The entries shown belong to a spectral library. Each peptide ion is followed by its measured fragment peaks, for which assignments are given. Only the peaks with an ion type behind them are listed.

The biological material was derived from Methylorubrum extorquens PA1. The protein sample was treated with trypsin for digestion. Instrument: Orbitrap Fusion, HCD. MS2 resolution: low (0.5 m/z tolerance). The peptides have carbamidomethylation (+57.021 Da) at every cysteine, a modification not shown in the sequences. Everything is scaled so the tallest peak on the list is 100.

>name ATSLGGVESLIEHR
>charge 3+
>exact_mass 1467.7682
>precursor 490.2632
MZ	height %	ion
110.23	6	imm(H)
145.09	32	a2
155.14	16	b2-H2O
156.83	9	y2 2+
173.02	83	b2
175.10	19	y1
242.09	19	b3-H2O
312.11	45	y2
433.32	19	y7-H2O 2+ or y12 3+
441.25	44	y3
487.23	8	b6
520.24	18	y9 2+
539.84	12	y10-H2O 2+
548.95	100	y10 2+
554.32	37	y4
555.51	14	y4 isotope
605.50	21	y11 2+
649.01	29	y12 2+
667.46	24	y5
699.40	5	y13 2+
754.39	54	y6
755.55	31	y6 isotope
883.56	46	y7
884.47	9	y7 isotope
982.66	7	y8
1096.63	32	y10
1097.67	7	y10 isotope
Certainty: 99%

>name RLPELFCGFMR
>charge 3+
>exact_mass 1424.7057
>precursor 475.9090
MZ	height %	ion
120.11	100	imm(F)
129.17	7	a1
175.13	10	y1
227.16	9	y3 2+
242.21	5	a2
270.17	9	b2
306.17	10	y2
453.25	7	y3
468.30	8	a4
496.29	81	b4
497.41	7	b4 isotope
510.33	40	y4
511.47	5	y4 isotope
609.41	66	b5
610.42	17	b5 isotope
670.37	58	y5
671.37	21	y5 isotope
Certainty: 99%

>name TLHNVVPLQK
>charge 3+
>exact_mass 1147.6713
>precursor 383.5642
MZ	height %	ion
147.15	14	y1
257.18	40	y2-H2O
275.10	41	y2
352.12	34	b3
353.27	10	b3 isotope
388.22	23	y3
438.23	11	a4 or b8 2+
466.19	72	b4
485.25	100	y4
565.37	79	b5
566.45	27	b5 isotope
Certainty: 99%

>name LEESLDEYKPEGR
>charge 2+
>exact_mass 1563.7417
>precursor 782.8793
MZ	height %	ion
136.13	8	imm(Y)
175.13	5	y1
232.20	16	y2
243.14	33	b2
441.15	12	b4-H2O
458.24	100	y4
459.23	30	b4
460.06	9	b4 isotope
544.25	5	a5
554.28	10	b5-H2O
572.41	5	b5
586.32	29	y5
749.59	21	y6
750.53	10	y6 isotope
816.54	7	b7
878.48	19	y7
976.47	9	y8-NH3
993.58	33	y8
1106.63	8	y9
1107.65	17	b9
Certainty: 99%

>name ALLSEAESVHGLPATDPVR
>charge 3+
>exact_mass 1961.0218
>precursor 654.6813
MZ	height %	ion
157.13	80	a2 or y1-H2O
175.07	8	y1
185.11	100	b2
298.12	13	b3
371.27	92	y3
372.23	20	y3 isotope
385.14	15	b4
585.34	10	b6
587.55	22	y5 or y17-H2O 3+
624.85	18	y12 2+
689.60	10	y13 2+
714.51	23	b7
725.29	25	y14 2+
755.53	51	y7
789.63	19	y15 2+
833.37	87	y16 2+
889.87	87	y17 2+
925.63	19	y9
926.51	12	y9 isotope
1062.63	33	y10
1207.54	8	b12
Certainty: 99%

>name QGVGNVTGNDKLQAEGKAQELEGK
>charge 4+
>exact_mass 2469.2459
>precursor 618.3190
MZ	height %	ion
129.18	14	y1-H2O
186.07	11	b2
204.18	17	y2
268.13	8	b3-NH3
285.13	4	b3
446.26	6	y4
538.27	15	b6-NH3
539.33	5	b6-NH3 isotope
580.51	14	y11 2+
605.65	28	y17 3+
614.12	100	prec-H2O 4+
639.50	55	y18 3+
644.37	4	y12 2+
672.66	10	y19 3+
729.57	18	y21 3+
774.45	8	y7
775.60	9	b23 3+ or y23-H2O 3+
822.64	11	y15 2+
908.26	20	y17 2+
958.76	12	y18 2+
959.61	10	y9
960.63	3	y9 isotope
Certainty: 99%